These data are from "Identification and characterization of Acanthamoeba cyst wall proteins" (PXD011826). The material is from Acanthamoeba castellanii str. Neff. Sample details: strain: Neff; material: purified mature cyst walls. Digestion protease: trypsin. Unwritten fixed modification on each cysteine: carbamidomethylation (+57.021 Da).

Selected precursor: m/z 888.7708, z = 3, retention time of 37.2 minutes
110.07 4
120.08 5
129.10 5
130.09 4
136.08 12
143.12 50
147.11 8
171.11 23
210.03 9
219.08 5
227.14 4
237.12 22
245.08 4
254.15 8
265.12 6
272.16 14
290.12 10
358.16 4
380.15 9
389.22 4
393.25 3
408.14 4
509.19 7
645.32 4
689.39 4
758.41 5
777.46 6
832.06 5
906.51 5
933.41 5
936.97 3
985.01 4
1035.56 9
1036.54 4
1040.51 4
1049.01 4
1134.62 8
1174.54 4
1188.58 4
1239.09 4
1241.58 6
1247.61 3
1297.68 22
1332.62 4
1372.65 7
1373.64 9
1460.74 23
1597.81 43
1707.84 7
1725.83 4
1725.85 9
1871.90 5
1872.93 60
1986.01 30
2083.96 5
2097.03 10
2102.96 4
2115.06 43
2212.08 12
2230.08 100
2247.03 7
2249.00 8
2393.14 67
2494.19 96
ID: GITYDEIFQHYYVEELRDFVK, probability 0.99
Modified residues: none
Elemental formula: C125H178N28O37
Calculated mass: 2663.2908 Da
Error: -0.1 ppm
Explained intensity: 85%
Bond coverage: 16 of 20
Measured neutral mass: 2663.291 Da
Fragment ions: 2230.08 -> y17, 2494.19 -> y19, 2393.14 -> y18, 1872.93 -> y14, 143.12 -> a2, 2115.06 -> y16, 1597.81 -> y12, 1986.01 -> y15, 171.11 -> b2, 1460.74 -> y11, 1297.68 -> y10, 237.12 -> int. TY-CO, 272.16 -> b3, 2212.08 -> y17-H2O, 136.08 -> imm. Y, 2097.03 -> y16-H2O, 380.15 -> int. TYD, 1035.56 -> y8, 1725.85 -> y13, 254.15 -> b3-H2O, 147.11 -> y1, 1134.62 -> y9, 509.19 -> int. TYDE, 1707.84 -> y13-H2O, 265.12 -> int. TY, 777.46 -> y6, 906.51 -> y7, 129.10 -> y1-H2O, 120.08 -> imm. F, 1239.09 -> y19-NH3 2+, 130.09 -> y1-NH3, 245.08 -> int. DE, 358.16 -> int. DEI, 110.07 -> imm. H, 389.22 -> int. IFQ, 408.14 -> int. YDE, 393.25 -> y3, 1247.61 -> y19 2+, 936.97 -> y14 2+